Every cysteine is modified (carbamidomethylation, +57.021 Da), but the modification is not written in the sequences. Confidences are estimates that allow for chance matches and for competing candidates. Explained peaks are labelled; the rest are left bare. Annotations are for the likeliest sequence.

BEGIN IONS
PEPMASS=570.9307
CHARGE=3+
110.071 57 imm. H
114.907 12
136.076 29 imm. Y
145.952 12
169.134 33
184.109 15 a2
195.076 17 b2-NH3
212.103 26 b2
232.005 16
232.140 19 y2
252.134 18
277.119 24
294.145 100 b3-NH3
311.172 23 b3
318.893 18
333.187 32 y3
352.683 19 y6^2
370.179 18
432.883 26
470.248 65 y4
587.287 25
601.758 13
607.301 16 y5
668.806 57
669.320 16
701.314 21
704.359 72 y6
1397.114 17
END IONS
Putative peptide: NPVYGM[Oxidation]TNNPHHTGR
Confidence in the match: 99%
Also possible: none found
Calculated mass: 1709.7692 Da; Error: +0.6 ppm; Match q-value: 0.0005; Neutral mass: 1709.770 Da; Residues the ladder does not order: N1-P2, Y4-N9, G14-R15

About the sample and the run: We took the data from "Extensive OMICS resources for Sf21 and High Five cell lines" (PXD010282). Species in the dataset: Spodoptera frugiperda and Trichoplusia ni. The sample: strain: Sf21; material: cells; extract: tryptic peptides, high pH reversed-phase prefractionated; method: MaxQuant Andromeda peak list, HCD FTMS. Enzyme: trypsin. These are deconvoluted peaks, so an ion of higher charge, the precursor included, can appear at its 1+ m/z.